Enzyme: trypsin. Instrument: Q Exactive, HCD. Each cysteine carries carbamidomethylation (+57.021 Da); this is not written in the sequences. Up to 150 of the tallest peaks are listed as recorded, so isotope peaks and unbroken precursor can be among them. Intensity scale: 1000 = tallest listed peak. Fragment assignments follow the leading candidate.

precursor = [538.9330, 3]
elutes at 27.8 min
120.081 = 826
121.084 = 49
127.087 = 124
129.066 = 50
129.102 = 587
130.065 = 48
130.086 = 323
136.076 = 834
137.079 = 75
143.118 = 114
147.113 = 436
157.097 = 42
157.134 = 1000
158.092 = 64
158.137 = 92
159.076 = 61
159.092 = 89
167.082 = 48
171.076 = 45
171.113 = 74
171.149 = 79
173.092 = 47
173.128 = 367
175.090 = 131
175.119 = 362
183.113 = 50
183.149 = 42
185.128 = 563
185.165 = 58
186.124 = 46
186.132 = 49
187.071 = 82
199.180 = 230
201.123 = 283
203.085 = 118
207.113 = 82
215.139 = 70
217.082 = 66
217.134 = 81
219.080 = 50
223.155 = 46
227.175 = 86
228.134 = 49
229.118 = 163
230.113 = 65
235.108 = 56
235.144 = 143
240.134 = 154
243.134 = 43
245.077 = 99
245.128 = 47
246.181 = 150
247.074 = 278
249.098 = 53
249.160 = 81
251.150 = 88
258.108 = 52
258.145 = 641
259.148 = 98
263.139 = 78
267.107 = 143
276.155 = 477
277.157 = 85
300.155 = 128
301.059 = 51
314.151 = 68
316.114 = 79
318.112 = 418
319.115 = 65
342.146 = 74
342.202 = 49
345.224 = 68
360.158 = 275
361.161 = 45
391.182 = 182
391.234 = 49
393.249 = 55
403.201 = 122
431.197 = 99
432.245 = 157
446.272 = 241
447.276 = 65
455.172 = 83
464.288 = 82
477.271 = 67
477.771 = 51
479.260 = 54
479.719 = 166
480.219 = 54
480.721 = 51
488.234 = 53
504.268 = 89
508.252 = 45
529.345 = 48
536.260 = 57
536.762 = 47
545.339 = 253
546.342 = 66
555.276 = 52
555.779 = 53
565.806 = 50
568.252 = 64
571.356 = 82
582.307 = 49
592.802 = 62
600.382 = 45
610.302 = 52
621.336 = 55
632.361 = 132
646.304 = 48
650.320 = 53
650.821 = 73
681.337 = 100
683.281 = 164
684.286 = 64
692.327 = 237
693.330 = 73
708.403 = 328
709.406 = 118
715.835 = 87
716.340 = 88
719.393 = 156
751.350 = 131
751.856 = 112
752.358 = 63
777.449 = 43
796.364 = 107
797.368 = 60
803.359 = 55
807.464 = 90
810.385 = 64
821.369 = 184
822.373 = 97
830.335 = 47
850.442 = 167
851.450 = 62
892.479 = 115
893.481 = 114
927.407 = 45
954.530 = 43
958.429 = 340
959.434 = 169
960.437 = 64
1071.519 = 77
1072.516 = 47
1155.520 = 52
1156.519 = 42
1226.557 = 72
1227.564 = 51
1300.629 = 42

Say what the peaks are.
y1 (147.113); y2 (276.155); y3 (391.182); y4 (504.268); y6 (692.327); y7 (821.369); y8 (958.429); y8++ (479.719); y9 (1071.519); y9++ (536.260); y10++ (592.802); y11++ (650.320); y12++ (715.835); y13++ (751.350); b2 (185.128); b4 (431.197); y1-H2O (129.102); y1-NH3 (130.086); y2-H2O (258.145); y7-H2O (803.359); a2 (157.134); a4 (403.201); internal AMD (318.112); internal DLL (342.202); internal MDL (360.158); internal HEGM (455.172); internal DLLH (479.260); a2 isotope (158.137); b2 isotope (186.132); y2-H2O isotope (259.148); y2 isotope (277.157); internal AMD isotope (319.115); internal MDL isotope (361.161); y8++ isotope (480.219); y8++ 2nd isotope (480.721); y9++ isotope (536.762); y11++ isotope (650.821); y6 isotope (693.330); y12++ isotope (716.340); y13++ isotope (751.856); y13++ 2nd isotope (752.358); y7 isotope (822.373); y8 isotope (959.434); y8 2nd isotope (960.437); y9 isotope (1072.516)

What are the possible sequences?
IAMDLLHEGMIDEK
Conf.: very high, 99%